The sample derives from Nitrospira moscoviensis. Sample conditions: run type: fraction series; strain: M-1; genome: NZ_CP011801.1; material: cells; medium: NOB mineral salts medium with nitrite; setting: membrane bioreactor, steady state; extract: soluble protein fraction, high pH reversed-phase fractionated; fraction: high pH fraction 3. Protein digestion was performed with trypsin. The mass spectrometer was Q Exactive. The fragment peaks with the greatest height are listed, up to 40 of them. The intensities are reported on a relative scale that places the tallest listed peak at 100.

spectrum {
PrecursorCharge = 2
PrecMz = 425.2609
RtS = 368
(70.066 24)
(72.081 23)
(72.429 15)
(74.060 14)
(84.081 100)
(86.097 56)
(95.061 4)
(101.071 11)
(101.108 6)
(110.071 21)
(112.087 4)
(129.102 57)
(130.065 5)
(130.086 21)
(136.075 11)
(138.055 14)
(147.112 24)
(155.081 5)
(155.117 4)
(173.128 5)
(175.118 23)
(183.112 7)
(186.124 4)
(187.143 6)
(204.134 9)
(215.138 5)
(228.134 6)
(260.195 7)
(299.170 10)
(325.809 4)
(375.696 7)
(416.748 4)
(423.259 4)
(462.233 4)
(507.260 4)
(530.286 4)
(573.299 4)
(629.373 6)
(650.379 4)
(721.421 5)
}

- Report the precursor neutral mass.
  848.507 Da, found by subtracting 1.00728 from the m/z and multiplying the difference by 2.

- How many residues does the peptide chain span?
  The peptide has 7 residues.

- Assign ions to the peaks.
  147.112 = y1+ +K; 260.195 = y2+ +L; 423.259 = y3+ +Y; 650.379 = y5+ +VQ; 721.421 = y6+ +A; 129.102 = y1-H2O+; 130.086 = y1-NH3+; 183.112 = b2-NH3+; 573.299 = b5-NH3+; 101.108 = a1+; 416.748 = parent-NH3++; 299.170 = internal AVQ; 462.233 = internal AVQY; 72.081 = V immonium; 84.081 = K-NH3 immonium; 86.097 = L/I immonium; 101.071 = Q immonium; 136.075 = Y immonium

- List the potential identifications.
  KAVQYLK [near certain]

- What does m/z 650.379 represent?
  m/z 650.379 is identified as y5+, representing the last 5 residues (VQYLK), charge 1+.